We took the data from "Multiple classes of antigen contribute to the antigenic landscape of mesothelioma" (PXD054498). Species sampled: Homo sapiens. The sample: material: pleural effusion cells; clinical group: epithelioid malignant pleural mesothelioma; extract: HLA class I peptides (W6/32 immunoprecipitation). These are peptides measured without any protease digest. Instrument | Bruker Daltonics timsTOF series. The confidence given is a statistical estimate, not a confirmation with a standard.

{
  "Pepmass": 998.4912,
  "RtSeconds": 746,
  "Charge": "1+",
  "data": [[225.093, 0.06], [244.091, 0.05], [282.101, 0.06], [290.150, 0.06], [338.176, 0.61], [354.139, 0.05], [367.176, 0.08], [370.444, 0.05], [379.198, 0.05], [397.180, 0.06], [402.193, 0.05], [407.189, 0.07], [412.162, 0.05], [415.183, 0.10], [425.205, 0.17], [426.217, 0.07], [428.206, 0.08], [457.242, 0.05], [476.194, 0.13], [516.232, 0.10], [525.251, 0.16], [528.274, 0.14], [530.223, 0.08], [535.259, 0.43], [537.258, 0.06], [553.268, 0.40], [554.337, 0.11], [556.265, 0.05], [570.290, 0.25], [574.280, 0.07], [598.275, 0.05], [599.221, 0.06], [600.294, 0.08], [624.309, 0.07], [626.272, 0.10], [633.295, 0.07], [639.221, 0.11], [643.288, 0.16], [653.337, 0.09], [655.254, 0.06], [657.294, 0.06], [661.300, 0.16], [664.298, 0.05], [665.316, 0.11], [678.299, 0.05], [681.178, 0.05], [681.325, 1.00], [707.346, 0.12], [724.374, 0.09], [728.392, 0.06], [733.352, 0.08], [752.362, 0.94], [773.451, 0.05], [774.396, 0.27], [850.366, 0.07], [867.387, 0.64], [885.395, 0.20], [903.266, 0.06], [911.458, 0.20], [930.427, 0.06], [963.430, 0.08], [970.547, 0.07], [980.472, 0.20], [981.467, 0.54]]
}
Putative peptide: SHLSQQADL, 99%
Mods: none
Precursor error: +1.1 ppm
Share of listed intensity explained: 66%
Organism: Homo sapiens
Precursor neutral mass: 997.484 Da
Ions assigned: 681.33 -> b6, 752.36 -> b7, 867.39 -> b8, 338.18 -> b3, 981.47 -> parent-NH3, 535.26 -> b5-H2O, 553.27 -> b5, 774.40 -> y7, 911.46 -> y8, 980.47 -> parent-H2O, 425.21 -> b4, 661.30 -> y6, 643.29 -> y6-H2O, 415.18 -> int. SQQA, 724.37 -> a7, 653.34 -> a6, 428.21 -> y4-H2O, 850.37 -> b8-NH3, 407.19 -> b4-H2O, 574.28 -> y5, 225.09 -> b2, 664.30 -> b6-NH3, 457.24 -> int. LSQQ, 556.27 -> y5-H2O